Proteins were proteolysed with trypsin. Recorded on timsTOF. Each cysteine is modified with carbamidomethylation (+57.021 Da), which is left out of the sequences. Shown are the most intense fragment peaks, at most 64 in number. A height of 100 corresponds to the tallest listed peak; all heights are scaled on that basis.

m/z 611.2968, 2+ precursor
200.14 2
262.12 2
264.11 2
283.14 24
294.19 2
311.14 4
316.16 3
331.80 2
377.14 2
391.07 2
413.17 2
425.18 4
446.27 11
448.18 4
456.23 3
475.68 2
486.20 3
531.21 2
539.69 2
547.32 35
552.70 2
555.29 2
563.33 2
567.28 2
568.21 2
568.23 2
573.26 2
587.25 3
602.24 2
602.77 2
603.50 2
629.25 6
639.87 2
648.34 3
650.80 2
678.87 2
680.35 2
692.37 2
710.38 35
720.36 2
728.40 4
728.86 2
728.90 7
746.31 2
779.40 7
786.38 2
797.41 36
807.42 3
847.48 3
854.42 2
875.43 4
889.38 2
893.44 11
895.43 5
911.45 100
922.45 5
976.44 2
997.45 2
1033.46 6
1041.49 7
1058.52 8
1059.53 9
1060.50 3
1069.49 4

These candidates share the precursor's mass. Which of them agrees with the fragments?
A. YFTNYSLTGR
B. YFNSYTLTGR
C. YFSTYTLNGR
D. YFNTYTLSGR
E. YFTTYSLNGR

Option B. b and y ion matches: 5 for A, 9 for B, 4 for C, 6 for D and 4 for E.

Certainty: firm, 99%
Peak identities:
m/z 262.12: internal FN
m/z 283.14: a2
m/z 311.14: b2
m/z 316.16: y3-17
m/z 425.18: b3
m/z 446.27: y4
m/z 456.23: y8^2
m/z 547.32: y5
m/z 602.77: p-17^2
m/z 692.37: y6-18
m/z 710.38: y6
m/z 779.40: y7-18
m/z 797.41: y7
m/z 893.44: y8-18
m/z 911.45: y8
m/z 1041.49: y9-17
m/z 1058.52: y9
m/z 1059.53: y9 iso1